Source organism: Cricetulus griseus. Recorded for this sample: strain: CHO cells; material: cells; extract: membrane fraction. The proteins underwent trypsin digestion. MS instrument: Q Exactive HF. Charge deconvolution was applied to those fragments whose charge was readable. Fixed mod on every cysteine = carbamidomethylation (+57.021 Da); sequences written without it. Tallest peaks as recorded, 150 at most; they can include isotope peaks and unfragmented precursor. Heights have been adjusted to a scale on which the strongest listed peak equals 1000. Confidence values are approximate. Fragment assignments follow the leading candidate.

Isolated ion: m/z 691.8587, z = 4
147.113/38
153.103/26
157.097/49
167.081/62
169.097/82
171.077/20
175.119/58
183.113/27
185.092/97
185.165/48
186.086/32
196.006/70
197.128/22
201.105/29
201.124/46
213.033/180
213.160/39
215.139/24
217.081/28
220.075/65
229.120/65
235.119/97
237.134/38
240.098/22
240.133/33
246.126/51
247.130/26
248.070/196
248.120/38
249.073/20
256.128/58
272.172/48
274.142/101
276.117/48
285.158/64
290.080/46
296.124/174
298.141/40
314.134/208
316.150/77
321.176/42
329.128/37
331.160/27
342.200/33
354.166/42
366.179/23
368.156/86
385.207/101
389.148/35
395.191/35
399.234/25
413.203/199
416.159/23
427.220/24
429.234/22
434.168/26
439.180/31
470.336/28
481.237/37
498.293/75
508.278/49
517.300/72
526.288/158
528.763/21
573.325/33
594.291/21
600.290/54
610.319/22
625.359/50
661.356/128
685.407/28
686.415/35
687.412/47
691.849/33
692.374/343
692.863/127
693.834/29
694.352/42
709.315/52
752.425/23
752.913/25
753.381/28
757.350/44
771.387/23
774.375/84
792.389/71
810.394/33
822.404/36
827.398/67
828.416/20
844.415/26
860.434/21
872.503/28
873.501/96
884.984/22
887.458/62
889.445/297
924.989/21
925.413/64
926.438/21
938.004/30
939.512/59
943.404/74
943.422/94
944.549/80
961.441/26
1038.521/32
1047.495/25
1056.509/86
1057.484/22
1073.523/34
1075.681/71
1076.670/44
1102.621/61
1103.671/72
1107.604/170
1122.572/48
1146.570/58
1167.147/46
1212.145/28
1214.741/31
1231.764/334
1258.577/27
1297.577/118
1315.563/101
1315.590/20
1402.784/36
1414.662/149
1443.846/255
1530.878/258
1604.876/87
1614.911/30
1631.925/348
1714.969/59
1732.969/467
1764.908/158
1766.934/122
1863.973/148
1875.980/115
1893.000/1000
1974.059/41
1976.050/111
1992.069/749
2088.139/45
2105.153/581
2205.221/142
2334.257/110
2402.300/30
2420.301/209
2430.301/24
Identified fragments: y1 (147.113), internal PS-CO (157.097), internal PS-H2O (167.081), internal PS (185.092), internal VL-CO (185.165), internal EV-CO (201.124), internal VL (213.160), internal SE (217.081), a2 (220.075), internal EV (229.120), b2 (248.070), b2 isotope (249.073), internal PSE-H2O (296.124), internal SEV-H2O (298.141), internal PSE (314.134), internal SEV (316.150), internal EVL (342.200), internal PSEV (413.203), internal SEVL (429.234), y4 (470.336), internal PSEVL (526.288), internal PSEVLV (625.359), y17-H2O^2 (938.004), y20^2 (1102.621), y21^2 (1167.147), y11-NH3 (1214.741), y11 (1231.764), y13 (1443.846), y14 (1530.878), y15-NH3 (1614.911), y15 (1631.925), y16-H2O (1714.969), y16 (1732.969), y17-NH3 (1875.980), y17 (1893.000), y18-H2O (1974.059), y18 (1992.069), y19-NH3 (2088.139), y19 (2105.153), y22-H2O (2402.300), y22 (2420.301)
Candidate: SCPSEVLVCTTSPDRPGPPTRPLIK - near certain
Modifications: only the fixed ones
Monoisotopic mass: 2763.4048 Da
Precursor mass error: +0.3 ppm
Bonds covered: 14 of 24
Neutral mass: 2763.406 Da
Residues whose order the peaks leave open: S1-C2, P13-D14, R15-R21, P22-I24